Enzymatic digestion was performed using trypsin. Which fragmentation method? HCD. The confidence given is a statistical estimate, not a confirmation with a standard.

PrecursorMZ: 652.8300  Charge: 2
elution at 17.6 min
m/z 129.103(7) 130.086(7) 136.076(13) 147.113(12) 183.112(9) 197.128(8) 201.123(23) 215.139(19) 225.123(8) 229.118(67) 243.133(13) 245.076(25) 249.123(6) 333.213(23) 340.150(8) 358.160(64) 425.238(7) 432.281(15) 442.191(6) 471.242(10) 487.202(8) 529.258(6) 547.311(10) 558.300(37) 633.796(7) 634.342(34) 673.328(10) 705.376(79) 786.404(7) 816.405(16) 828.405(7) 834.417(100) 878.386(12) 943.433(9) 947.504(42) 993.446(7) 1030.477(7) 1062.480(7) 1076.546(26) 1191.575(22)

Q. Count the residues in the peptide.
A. Residue count: 12.

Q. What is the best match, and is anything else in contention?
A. LDELQ(deam)ASDVSVK
Confidence: confident
Alternative assignments: none close

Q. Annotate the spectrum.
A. 129.103 y1-H2O | 130.086 y1-NH3 | 147.113 y1 | 201.123 a2 | 215.139 int EL-CO | 225.123 int EL-H2O | 229.118 b2 | 243.133 int EL | 245.076 int DE | 333.213 y3 | 340.150 b3-H2O | 358.160 b3 | 432.281 y4 | 471.242 b4 | 487.202 int DELQ(deam) | 547.311 y5 | 634.342 y6 | 705.376 y7 | 816.405 y8-H2O | 834.417 y8 | 947.504 y9 | 1076.546 y10 | 1191.575 y11

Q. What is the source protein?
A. Nucleoprotein TPR (TPR, P12270), residues 166 to 177.